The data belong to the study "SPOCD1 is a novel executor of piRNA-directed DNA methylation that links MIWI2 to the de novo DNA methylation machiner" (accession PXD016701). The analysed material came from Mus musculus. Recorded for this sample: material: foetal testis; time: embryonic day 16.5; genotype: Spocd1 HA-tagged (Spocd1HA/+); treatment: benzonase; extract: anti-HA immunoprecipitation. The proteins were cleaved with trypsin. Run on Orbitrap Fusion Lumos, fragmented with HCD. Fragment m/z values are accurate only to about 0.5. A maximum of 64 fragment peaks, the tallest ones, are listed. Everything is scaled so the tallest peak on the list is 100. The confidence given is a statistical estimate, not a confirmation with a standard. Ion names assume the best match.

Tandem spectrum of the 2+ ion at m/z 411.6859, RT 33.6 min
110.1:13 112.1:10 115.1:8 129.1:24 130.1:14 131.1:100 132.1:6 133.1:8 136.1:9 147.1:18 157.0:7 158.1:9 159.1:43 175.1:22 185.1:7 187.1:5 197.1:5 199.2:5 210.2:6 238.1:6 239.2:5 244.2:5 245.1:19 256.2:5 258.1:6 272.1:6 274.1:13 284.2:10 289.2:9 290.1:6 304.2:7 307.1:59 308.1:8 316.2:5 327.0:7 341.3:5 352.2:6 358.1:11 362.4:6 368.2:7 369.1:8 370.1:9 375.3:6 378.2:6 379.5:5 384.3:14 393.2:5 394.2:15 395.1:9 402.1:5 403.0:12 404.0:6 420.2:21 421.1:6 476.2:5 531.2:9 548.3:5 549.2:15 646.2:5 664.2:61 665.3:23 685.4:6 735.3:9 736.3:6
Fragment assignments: {"y1-H2O": 129.1, "a2": 131.1, "y1": 147.1, "b2": 159.1, "b3-H2O": 256.2, "b3": 274.1, "y2-H2O": 289.2, "y2": 307.1, "y6^2": 368.2, "y3": 420.2, "y3 M+1": 421.1, "y4-H2O": 531.2, "y4": 549.2, "y5-H2O": 646.2, "y5": 664.2, "y5 M+1": 665.3, "y6": 735.3, "y6 M+1": 736.3}
Candidate sequences:
- SADEIC(cam)K	99%
Theoretical neutral mass: 821.3589 Da; Error: -2.0 ppm; Matched intensity: 54%; Bond coverage: 6 of 6; Protein match: Formin-like protein 2 (Fmnl2, A2APV2); Stretches of unproven order: none